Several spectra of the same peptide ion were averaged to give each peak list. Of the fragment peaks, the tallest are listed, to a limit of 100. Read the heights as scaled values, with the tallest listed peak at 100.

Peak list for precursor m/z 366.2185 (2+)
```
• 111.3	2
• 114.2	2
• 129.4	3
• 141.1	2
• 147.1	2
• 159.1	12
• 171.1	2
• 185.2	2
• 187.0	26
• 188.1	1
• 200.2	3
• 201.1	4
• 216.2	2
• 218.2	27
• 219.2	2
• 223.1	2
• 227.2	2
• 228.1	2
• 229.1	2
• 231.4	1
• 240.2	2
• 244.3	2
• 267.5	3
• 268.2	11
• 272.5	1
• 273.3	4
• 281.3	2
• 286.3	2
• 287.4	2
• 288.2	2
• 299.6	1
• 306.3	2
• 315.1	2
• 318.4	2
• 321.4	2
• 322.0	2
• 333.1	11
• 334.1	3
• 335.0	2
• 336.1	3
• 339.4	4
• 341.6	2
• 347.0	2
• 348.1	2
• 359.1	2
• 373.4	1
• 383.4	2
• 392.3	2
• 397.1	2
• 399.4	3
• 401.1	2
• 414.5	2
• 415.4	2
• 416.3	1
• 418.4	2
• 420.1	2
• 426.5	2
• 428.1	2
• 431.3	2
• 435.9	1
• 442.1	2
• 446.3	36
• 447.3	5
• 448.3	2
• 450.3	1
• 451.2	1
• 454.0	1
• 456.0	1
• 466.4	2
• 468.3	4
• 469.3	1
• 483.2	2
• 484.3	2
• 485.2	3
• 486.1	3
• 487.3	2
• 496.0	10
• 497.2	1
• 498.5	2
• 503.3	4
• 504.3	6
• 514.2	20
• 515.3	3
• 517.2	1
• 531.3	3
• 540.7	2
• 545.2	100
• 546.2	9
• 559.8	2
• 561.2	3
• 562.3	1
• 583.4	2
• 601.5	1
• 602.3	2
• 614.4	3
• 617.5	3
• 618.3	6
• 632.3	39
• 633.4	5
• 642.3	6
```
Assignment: VSVIDAK
Reliability: 99%
Alternatives: nothing close
Mods: none | Chemical formula: C32H58N8O11 | Explained intensity: 62% | Bond coverage: 5 of 6 | From protein: Uncharacterized protein YncE (yncE, P76116) | Location: 296-302 | Order taken from the database: A6-K7
Annotated peaks: [(545.2, "y5"), (632.3, "y6"), (446.3, "y4"), (218.2, "y2"), (187.0, "b2"), (514.2, "b5"), (159.1, "a2"), (333.1, "y3"), (268.2, "b3-H2O"), (546.2, "y5 isotope"), (447.3, "y4 isotope"), (633.4, "y6 isotope"), (201.1, "y2-NH3"), (515.3, "b5 isotope"), (315.1, "y3-H2O")]

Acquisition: The sample was prepared from Escherichia coli. Which fragmentation method? CID. Fragment m/z values are accurate only to about 0.5.